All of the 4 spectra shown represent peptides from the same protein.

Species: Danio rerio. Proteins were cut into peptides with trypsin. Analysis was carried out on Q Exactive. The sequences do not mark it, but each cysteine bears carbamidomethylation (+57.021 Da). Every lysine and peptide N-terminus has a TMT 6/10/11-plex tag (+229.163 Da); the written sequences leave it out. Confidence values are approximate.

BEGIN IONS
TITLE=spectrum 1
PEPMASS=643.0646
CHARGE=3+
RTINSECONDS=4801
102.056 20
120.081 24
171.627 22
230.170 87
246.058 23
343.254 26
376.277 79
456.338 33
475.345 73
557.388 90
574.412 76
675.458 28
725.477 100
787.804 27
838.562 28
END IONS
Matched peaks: y1 (376.277) | y2 (475.345) | y3 (574.412) | y4 (675.458) | b1 (343.254) | b2 (456.338) | b3 (557.388) | b5 (725.477) | b6 (838.562) | imm. E (102.056) | tag ion (230.170)
Interpretation: LITPALEEGVTVVK (99%)

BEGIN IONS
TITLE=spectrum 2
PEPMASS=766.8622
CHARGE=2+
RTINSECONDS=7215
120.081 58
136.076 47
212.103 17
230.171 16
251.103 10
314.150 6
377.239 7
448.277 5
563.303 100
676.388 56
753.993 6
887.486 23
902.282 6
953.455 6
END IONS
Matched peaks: b1 (377.239) | b2 (448.277) | b3 (563.303) | b4 (676.388) | b6 (887.486) | int PN (212.103) | imm. F (120.081) | imm. Y (136.076) | tag ion (230.171)
Interpretation: FADLPNFADYM (98%)

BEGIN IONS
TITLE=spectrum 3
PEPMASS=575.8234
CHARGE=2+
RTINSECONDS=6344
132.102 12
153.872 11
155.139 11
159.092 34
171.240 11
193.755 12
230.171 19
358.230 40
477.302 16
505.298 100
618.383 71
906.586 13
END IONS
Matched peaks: y1 (132.102) | b1 (358.230) | b2 (505.298) | b3 (618.383) | a2 (477.302) | imm. W (159.092) | tag ion (230.171)
Interpretation: QFLWGSAL (95%)

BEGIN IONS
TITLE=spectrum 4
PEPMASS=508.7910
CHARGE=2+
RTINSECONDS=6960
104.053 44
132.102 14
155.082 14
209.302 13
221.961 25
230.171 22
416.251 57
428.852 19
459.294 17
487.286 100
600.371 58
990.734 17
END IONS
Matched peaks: y1 (132.102) | b1 (416.251) | b2 (487.286) | b3 (600.371) | a2 (459.294) | int PG (155.082) | imm. M (104.053) | tag ion (230.171)
Interpretation: WAIPGML (95%)

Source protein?
Sucrase-isomaltase, intestinal (si, A0AC58HWA7).